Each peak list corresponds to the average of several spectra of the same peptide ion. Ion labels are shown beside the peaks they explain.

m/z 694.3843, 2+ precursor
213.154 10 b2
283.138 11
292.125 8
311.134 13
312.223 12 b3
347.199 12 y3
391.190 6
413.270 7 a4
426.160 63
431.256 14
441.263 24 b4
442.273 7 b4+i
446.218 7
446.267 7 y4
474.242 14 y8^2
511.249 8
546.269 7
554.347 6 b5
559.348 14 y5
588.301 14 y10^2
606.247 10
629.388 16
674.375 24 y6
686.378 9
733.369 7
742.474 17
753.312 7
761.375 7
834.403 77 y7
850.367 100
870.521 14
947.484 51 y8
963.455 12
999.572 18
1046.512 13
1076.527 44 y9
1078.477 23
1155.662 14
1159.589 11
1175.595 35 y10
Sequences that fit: {"LVVEIC[Carbamidomethyl]DIVATR": 0.99}
Modifications: carbamidomethylation on C6 | Chemical formula: C60H106N16O19S | Matched intensity: 46% | Order not shown by the fragments: L1-V2, A10-R12

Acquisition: The biological material was derived from Zea mays. Fragmentation = CID.